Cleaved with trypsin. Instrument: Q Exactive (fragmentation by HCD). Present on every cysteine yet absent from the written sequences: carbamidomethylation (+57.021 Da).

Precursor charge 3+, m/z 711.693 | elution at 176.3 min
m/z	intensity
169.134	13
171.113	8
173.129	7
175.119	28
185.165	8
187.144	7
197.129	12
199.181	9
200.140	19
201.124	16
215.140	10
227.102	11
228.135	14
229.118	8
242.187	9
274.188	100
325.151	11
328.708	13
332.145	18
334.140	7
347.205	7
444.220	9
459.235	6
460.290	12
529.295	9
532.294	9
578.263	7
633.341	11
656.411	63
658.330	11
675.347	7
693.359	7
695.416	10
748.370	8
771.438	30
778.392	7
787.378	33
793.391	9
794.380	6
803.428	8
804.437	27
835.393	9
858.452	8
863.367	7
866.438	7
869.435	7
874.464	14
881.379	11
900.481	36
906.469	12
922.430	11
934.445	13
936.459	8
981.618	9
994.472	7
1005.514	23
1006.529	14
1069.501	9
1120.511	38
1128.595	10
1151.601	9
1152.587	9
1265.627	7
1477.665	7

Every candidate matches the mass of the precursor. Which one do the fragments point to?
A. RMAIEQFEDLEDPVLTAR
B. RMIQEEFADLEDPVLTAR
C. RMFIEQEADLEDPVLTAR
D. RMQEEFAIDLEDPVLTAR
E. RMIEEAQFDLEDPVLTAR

Result: B, RMIQEEFADLEDPVLTAR.

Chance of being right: 99%
Explained peaks:
656.411,y6
1120.511,b9
900.481,y8
787.378,b6
771.438,y7
175.119,y1
328.708,y6++
934.445,b7
460.290,y4
658.330,b5
1128.595,y10
529.295,b4
334.140,internal FAD
347.205,y3
1477.665,b12
794.380,y14-NH3++